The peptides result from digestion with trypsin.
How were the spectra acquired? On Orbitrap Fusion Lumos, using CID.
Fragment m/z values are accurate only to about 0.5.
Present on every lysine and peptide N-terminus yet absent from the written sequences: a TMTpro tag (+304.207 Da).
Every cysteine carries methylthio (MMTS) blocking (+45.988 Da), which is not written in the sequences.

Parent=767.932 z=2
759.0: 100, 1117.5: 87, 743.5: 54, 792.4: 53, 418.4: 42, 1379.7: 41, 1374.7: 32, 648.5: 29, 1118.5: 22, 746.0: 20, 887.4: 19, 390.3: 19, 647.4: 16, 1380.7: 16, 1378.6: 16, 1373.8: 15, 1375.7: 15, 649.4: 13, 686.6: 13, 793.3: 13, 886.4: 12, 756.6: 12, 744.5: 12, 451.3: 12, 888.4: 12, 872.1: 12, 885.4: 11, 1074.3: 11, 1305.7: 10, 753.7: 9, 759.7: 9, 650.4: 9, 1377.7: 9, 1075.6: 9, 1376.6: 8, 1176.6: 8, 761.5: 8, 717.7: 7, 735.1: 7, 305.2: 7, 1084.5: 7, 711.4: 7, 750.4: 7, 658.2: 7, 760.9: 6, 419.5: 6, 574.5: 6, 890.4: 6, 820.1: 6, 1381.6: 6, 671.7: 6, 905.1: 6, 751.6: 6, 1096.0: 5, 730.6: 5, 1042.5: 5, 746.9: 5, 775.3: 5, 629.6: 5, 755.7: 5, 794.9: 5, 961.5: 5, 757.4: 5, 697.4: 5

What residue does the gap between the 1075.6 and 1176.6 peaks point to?
The gap comes to 101.0. The residue that fits is threonine (T), residue mass 101.0.

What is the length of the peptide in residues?
It has 11 residues.

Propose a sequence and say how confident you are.
LPLDFANTPSR, 95%

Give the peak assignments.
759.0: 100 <prec-H2O^2>, 1117.5: 87 <y10>, 743.5: 54 <b4>, 792.4: 53 <y7>, 418.4: 42 <b1>, 1379.7: 41 <n/a>, 1374.7: 32 <n/a>, 648.5: 29 <n/a>, 1118.5: 22 <y10 isotope>, 746.0: 20 <n/a>, 887.4: 19 <n/a>, 390.3: 19 <a1>, 647.4: 16 <n/a>, 1380.7: 16 <n/a>, 1378.6: 16 <n/a>, 1373.8: 15 <n/a>, 1375.7: 15 <n/a>, 649.4: 13 <n/a>, 686.6: 13 <n/a>, 793.3: 13 <y7 isotope>, 886.4: 12 <n/a>, 756.6: 12 <n/a>, 744.5: 12 <b4 isotope>, 451.3: 12 <n/a>, 888.4: 12 <n/a>, 872.1: 12 <n/a>, 885.4: 11 <n/a>, 1074.3: 11 <n/a>, 1305.7: 10 <n/a>, 753.7: 9 <n/a>, 759.7: 9 <n/a>, 650.4: 9 <n/a>, 1377.7: 9 <n/a>, 1075.6: 9 <b7>, 1376.6: 8 <n/a>, 1176.6: 8 <b8>, 761.5: 8 <n/a>, 717.7: 7 <n/a>, 735.1: 7 <n/a>, 305.2: 7 <n/a>, 1084.5: 7 <n/a>, 711.4: 7 <n/a>, 750.4: 7 <n/a>, 658.2: 7 <n/a>, 760.9: 6 <n/a>, 419.5: 6 <b1 isotope>, 574.5: 6 <n/a>, 890.4: 6 <n/a>, 820.1: 6 <n/a>, 1381.6: 6 <n/a>, 671.7: 6 <n/a>, 905.1: 6 <n/a>, 751.6: 6 <n/a>, 1096.0: 5 <n/a>, 730.6: 5 <n/a>, 1042.5: 5 <n/a>, 746.9: 5 <n/a>, 775.3: 5 <y7-NH3>, 629.6: 5 <n/a>, 755.7: 5 <n/a>, 794.9: 5 <n/a>, 961.5: 5 <b6>, 757.4: 5 <n/a>, 697.4: 5 <n/a>

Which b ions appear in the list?
b1, b4, b6, b7 and b8.